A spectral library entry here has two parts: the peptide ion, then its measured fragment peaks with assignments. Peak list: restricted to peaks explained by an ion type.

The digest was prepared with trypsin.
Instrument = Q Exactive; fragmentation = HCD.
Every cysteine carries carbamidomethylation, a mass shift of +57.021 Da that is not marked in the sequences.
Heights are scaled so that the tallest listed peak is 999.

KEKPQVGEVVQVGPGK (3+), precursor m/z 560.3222
129.103	520	y1-18
226.119	110	int. PQ
228.134	142	int. QV
240.134	200	b2-18
258.145	139	b2
286.140	111	int. VGE
301.187	440	y3
342.706	121	y7^2
347.203	173	b6-17^2
358.209	693	y4
440.233	150	b8-17^2
448.745	260	b8^2
457.277	493	y5
489.769	203	b9-17^2
498.279	271	b9^2
547.813	115	b10^2
554.647	999	precursor-17^3
568.308	327	y6-17
585.336	519	y6
611.350	120	b5
611.844	137	b11^2
647.363	249	y13^2
684.403	791	y7
711.407	229	y14^2
775.930	201	y15^2
783.473	397	y8
896.488	213	b8
912.511	170	y9
969.536	613	y10
995.548	163	b9
Probability: 0.99

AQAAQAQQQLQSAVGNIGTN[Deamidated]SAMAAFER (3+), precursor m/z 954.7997
200.103	157	b2
226.119	121	y3^2
228.134	118	int. AVG
271.140	226	b3
304.162	285	y2
342.177	155	b4
451.233	111	y3
470.236	136	b5
522.272	118	y4
593.307	127	y5
724.343	123	y6
795.382	164	y7
797.396	159	b8
882.415	254	y8
925.453	165	b9
997.440	276	y9
1038.534	146	b10
1098.491	221	y10
1137.503	141	y11-18
1155.513	999	y11
1166.595	145	b11
1268.602	157	y12
1439.664	297	y14
1538.731	551	y15
Probability: 0.99

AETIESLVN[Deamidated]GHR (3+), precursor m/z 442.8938
102.055	341	immonium E
110.072	63	immonium H
173.092	579	a2
175.119	348	y1
201.087	505	b2
242.617	81	y4^2
284.124	82	b3-18
292.151	80	y5^2
302.135	94	b3
330.165	54	int. IES
369.200	343	y3
447.725	63	y8-18^2
467.199	69	y4-17
484.226	999	y4
583.294	447	y5
613.279	65	b6-18
696.376	90	y6
726.366	62	b7-18
783.409	271	y7
894.441	53	y8-18
912.452	318	y8
Probability: 0.99